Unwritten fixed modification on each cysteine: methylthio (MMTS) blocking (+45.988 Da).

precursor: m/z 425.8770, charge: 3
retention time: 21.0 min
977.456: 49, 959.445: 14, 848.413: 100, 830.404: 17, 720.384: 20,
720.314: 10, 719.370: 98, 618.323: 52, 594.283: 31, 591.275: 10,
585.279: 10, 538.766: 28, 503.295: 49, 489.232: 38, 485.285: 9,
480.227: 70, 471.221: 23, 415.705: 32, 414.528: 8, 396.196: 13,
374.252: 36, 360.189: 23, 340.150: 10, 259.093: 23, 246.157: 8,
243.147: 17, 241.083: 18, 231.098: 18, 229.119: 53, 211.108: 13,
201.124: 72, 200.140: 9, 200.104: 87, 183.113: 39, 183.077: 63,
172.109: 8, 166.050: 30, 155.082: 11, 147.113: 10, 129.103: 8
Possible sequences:
  AQVEETDEARK: 99%
Modifications: none
Formula: C51H86N16O22
Precursor mass error: -0.9 ppm
Share of listed intensity explained: 84%
Cleavages seen: 8 of 10
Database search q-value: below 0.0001
Measured neutral mass: 1274.609 Da
Fragment annotation: y_1 = 147.113 | y_3 = 374.252 | y_4 = 503.295 | y_5 = 618.323 | y_6 = 719.370 | y_6^2+ = 360.189 | y_7 = 848.413 | y_8 = 977.456 | y_8^2+ = 489.232 | y_9^2+ = 538.766 | b_2 = 200.104 | y_1-H2O = 129.103 | y_4-H2O = 485.285 | y_4-H2O^2+ = 243.147 | y_7-H2O = 830.404 | y_7-H2O^2+ = 415.705 | y_8-H2O = 959.445 | y_8-H2O^2+ = 480.227 | y_10-NH3^2+ = 594.283 | b_2-NH3 = 183.077 | a_2 = 172.109 | int(VE-CO) = 201.124 | int(VE-H2O) = 211.108 | int(VE) = 229.119 | int(ET) = 231.098 | int(EE-H2O) = 241.083 | int(EE) = 259.093

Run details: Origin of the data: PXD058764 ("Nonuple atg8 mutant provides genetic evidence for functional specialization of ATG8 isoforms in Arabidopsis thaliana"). The sample derives from Arabidopsis thaliana. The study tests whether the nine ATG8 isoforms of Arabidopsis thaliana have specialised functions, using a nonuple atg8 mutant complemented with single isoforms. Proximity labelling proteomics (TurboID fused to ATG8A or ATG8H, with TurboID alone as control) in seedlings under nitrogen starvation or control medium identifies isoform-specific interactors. Sample details: strain: Col-0; material: seedlings, 7-day-old; extract: streptavidin pull-down of biotinylated proteins, on-bead trypsin digest. The protease used was trypsin. Fragmentation by HCD; spectra measured on Orbitrap Exploris 480.